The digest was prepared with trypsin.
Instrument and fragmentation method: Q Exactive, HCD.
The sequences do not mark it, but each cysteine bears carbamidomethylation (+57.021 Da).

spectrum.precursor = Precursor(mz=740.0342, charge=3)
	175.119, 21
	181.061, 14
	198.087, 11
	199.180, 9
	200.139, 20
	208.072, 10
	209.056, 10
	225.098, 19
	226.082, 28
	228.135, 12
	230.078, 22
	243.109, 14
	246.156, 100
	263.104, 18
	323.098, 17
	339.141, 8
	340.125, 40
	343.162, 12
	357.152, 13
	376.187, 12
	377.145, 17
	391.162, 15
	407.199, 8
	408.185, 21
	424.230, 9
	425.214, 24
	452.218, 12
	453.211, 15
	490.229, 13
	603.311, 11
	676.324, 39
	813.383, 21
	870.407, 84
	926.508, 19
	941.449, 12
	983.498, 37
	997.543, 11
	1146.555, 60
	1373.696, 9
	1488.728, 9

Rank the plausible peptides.
QNNILFDNIYIGHSVEDAR (prob. 0.99)

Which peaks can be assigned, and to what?
175.119: y1 +R, 246.156: y2 +A, 490.229: y4 +ED, 676.324: y6 +SV, 813.383: y7 +H, 407.199: y7++, 870.407: y8 +G, 983.498: y9 +I, 1146.555: y10 +Y, 1373.696: y12 +NI, 1488.728: y13 +D, 243.109: b2 +QN, 357.152: b3 +N, 225.098: b2-H2O, 226.082: b2-NH3, 339.141: b3-H2O, 340.125: b3-NH3, 452.218: b4-H2O, 453.211: b4-NH3, 941.449: b8-H2O, 200.139: internal-NI-CO, 228.135: internal-NI, 230.078: internal-DN, 263.104: internal-FD, 343.162: internal-DNI, 376.187: internal-LFD, 377.145: internal-FDN

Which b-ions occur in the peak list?
b2 and b3.

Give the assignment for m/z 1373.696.
m/z 1373.696 is labelled y12, which refers to the last 12 residues (NIYIGHSVEDAR), charge 1+.

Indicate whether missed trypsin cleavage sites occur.
Zero missed sites.